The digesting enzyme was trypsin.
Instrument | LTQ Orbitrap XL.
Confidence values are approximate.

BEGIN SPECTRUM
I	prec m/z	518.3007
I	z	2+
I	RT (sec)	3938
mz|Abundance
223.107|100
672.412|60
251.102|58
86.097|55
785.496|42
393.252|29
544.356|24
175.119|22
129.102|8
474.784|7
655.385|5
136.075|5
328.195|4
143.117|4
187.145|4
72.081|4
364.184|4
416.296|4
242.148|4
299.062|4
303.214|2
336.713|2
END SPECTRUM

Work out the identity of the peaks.
175.119 = y1, 303.214 = y2, 416.296 = y3, 544.356 = y4, 672.412 = y5, 336.713 = y5^2+, 785.496 = y6, 393.252 = y6^2+, 474.784 = y7^2+, 251.102 = b2, 364.184 = b3, 655.385 = y5-NH3, 328.195 = y5-NH3^2+, 223.107 = a2, 242.148 = internal IQ, 86.097 = imm. L/I, 136.075 = imm. Y

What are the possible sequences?
SYIQQLKR
How sure: firm, 99%

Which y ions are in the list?
y1, y2, y3, y4, y5, y6 and y7.

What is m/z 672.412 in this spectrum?
You are looking at y5 at m/z 672.412, which corresponds to the last 5 residues (QQLKR), charge 1+.

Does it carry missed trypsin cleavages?
Uncut after K7; total 1.

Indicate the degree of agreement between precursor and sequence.
The deviation from the calculated m/z of 518.3009 is -0.4 ppm.